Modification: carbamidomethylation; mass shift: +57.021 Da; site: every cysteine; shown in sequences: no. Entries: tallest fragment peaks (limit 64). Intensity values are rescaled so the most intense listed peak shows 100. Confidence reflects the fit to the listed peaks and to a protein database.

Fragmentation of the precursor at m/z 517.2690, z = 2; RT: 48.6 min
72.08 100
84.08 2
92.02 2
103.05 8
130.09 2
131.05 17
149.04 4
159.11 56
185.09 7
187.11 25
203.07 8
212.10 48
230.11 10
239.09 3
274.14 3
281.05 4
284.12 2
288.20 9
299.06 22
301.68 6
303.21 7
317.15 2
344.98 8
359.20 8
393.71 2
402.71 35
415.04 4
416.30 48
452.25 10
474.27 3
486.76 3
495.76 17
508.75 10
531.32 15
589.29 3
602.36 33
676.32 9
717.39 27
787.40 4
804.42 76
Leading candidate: [Carbamyl]-SVSDADIRK
Conf.: strong, 90%
Modifications: carbamylation on the N-terminus | Formula: C41H72N14O17 | Theoretical neutral mass: 1032.5200 Da | Precursor error: +3.3 ppm | Share of listed intensity explained: 85% | Bond coverage: 7 of 8 | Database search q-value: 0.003 | Stretches of unproven order: R8-K9
Explained peaks:
72.08	Imm-V
804.42	y7
159.11	VS-CO internal
212.10	b2-H2O
416.30	y3
402.71	y7^2+
602.36	y5
717.39	y6
187.11	VS internal
131.05	b1
531.32	y4
452.25	y8^2+
508.75	p-NH3^2+
230.11	b2
103.05	a1
359.20	y6^2+
203.07	SD internal
303.21	y2
301.68	y5^2+
787.40	y7-NH3
317.15	b3
130.09	y1-NH3
393.71	y7-H2O^2+
84.08	Imm-K-NH3

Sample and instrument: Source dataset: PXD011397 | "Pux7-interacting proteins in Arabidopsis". organism=Arabidopsis thaliana. Conditions of this sample: material: seedlings; medium: liquid GM medium; extract: GFP-Trap pull-down eluate. Proteins were subjected to digestion with trypsin. Spectra were recorded on Q Exactive using HCD fragmentation.